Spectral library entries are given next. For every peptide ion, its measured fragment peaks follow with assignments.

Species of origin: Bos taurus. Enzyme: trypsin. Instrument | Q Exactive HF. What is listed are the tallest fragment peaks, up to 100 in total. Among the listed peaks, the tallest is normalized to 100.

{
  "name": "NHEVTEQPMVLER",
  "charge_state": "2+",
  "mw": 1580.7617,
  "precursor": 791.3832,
  "mz_array": [167.899,173.128,186.620,194.353,201.123,220.419,235.083,252.109,267.109,291.066,303.553,303.588,364.125,381.151,480.220,744.401,774.369,775.328,782.863,872.459,952.188,958.268,977.133,1001.506,1037.436,1102.547,1124.466,1201.614,1330.673,1496.673],
  "intensity_array": [11,31,11,12,19,11,35,100,11,12,21,16,21,49,30,41,17,12,13,22,13,12,13,20,16,56,24,33,41,13],
  "assignment": ["","int VT-CO","","","int VT","","b(2)-NH3","b(2)","int HE","","","","b(3)-NH3","b(3)","b(4)","y(6)","","","precursor-NH3^2","y(7)","","","","y(8)","","y(9)","","y(10)","y(11)",""]
}
Match probability: 90%

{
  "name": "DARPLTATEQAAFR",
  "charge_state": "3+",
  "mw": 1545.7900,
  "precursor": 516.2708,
  "mz_array": [110.071,117.102,120.081,129.102,129.481,130.086,136.076,143.118,145.125,147.113,157.133,158.093,171.077,171.113,173.092,173.129,175.119,183.115,187.109,187.144,189.087,199.181,200.140,201.123,213.087,215.104,228.135,229.116,232.141,249.160,251.103,278.668,282.111,286.643,287.660,303.552,322.191,355.160,362.172,368.197,372.629,381.216,383.215,391.201,393.223,401.288,404.720,464.264,489.281,493.270,499.285,502.228,553.282,558.772,572.273,574.325,575.303,583.009,592.318,601.818,633.365,636.333,645.364,654.357,659.339,666.360,671.343,697.397,719.357,721.365,725.392,741.453,753.390,755.354,808.426,818.418,861.353,873.523],
  "intensity_array": [27,7,52,100,8,14,40,12,6,25,7,7,8,9,8,24,54,8,18,11,10,8,28,15,10,13,8,10,9,10,18,10,8,15,8,10,7,8,19,10,7,20,10,12,16,14,10,32,7,8,8,12,21,8,48,12,12,8,33,16,12,9,14,12,9,9,13,9,12,10,12,30,20,15,8,20,8,13],
  "assignment": ["","","imm F","","","","","","","","","y(1)-NH3","","","","","y(1)","","","","","","","","","","","","","","","","","","","","y(2)","","","","","","","","y(3)","","b(8)-H2O^2","y(4)","","","","","","","","","y(5)-NH3","","y(5)","","","","","b(6)","","","","a(7)","","y(6)","b(7)","","","","b(8)-H2O","","",""]
}
Match probability: 99%

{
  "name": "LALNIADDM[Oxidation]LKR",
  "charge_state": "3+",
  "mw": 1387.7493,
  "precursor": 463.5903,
  "mz_array": [96.044,110.072,116.606,120.081,129.102,136.076,155.118,157.133,175.119,183.112,185.128,199.180,200.139,211.108,212.977,225.196,227.507,228.134,254.149,296.198,298.211,299.171,303.213,307.685,316.958,339.683,341.218,365.197,367.231,384.260,387.206,397.197,400.716,407.741,412.254,416.294,432.715,457.256,489.257,499.334,505.765,514.279,537.769,538.260,546.279,562.305,563.333,568.351,570.823,594.312,602.819,606.340,614.363,638.335,638.848,678.359,729.385,793.386,800.424,864.421,913.508,914.498,977.513,1091.545,1253.837],
  "intensity_array": [3,5,2,8,6,6,5,100,24,16,90,4,67,10,9,4,3,85,4,6,5,28,7,5,4,15,9,4,5,4,5,16,11,3,10,4,40,14,38,5,10,11,14,5,31,5,11,3,10,3,14,8,9,8,6,13,15,27,42,76,11,6,10,5,4],
  "assignment": ["","","","","","","","a(2)","y(1)","","b(2)","","y(3)-NH3^2","","","","","int LN","","","b(3)","int ALN","y(2)","y(5)-CH4SO^2","","y(5)^2","int LNI","y(6)-CH4SO^2","","a(4)","","y(6)^2","y(7)-CH4SO^2","","b(4)","y(3)","y(7)^2","y(8)-CH4SO^2","y(8)^2","y(4)-CH4SO","","y(9)-CH4SO^2","y(9)-NH3^2","","y(9)^2","","y(4)","","y(10)-CH4SO^2","y(10)-NH3^2","y(10)^2","y(11)-CH4SO^2","y(5)-CH4SO","y(11)^2","","y(5)","y(6)-CH4SO","y(6)","y(7)-CH4SO","y(7)","y(8)-CH4SO","","y(8)","y(9)",""]
}
Match probability: 99%

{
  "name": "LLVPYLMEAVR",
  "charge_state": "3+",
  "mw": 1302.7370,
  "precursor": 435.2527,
  "mz_array": [98.984,104.053,114.220,136.075,172.888,175.119,184.954,185.717,186.059,199.180,210.950,212.971,213.559,227.176,233.128,261.123,286.010,345.224,374.208,474.268,487.291,605.303,637.076,718.396],
  "intensity_array": [59,73,20,33,18,46,19,20,20,35,46,65,20,36,52,59,20,60,27,90,30,100,20,53],
  "assignment": ["","imm M","","imm Y","","y(1)","","","","a(2)","","","","b(2)","int PY-CO","int PY","","y(3)","int PYL","y(4)","","y(5)","","y(6)"]
}
Match probability: 99%